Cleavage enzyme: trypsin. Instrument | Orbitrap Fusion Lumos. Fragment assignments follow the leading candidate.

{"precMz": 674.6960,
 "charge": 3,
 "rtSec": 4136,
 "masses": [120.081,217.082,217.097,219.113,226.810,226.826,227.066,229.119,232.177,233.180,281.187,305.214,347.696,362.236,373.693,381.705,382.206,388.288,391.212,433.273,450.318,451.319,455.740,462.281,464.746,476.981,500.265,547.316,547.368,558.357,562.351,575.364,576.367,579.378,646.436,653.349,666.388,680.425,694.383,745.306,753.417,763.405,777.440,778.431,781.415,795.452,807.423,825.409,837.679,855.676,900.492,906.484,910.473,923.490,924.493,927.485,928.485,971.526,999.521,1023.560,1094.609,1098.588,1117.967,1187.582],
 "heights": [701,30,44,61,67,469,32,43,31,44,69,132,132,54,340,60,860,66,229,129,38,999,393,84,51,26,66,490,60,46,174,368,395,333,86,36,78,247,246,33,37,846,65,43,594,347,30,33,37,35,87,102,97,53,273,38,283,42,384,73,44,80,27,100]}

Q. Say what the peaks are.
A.
- 451.32: y1
- 579.38: y2
- 680.43: y3
- 795.45: y4
- 924.49: y5
- 1023.56: y6
- 1094.61: y7
- 362.24: b1
- 433.27: b2
- 547.32: b3
- 694.38: b4
- 781.42: b5
- 928.49: b6
- 999.52: b7
- 1098.59: b8
- 562.35: y2-NH3
- 777.44: y4-H2O
- 778.43: y4-NH3
- 906.48: y5-H2O
- 763.41: b5-H2O
- 910.47: b6-H2O
- 666.39: a4
- 753.42: a5
- 900.49: a6
- 971.53: a7
- 217.08: DT internal
- 219.11: FA internal
- 229.12: VE internal
- 120.08: immonium F
- 305.21: whole tag

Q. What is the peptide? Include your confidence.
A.
#1 [TMTpro]-GANFSFAVEDTQK[TMTpro], 99%

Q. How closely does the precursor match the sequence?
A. Against the calculated m/z of 674.6978, the error is -2.6 ppm.

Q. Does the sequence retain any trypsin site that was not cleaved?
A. Missed sites: 0.

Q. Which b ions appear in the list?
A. b1, b2, b3, b4, b5, b6, b7 and b8.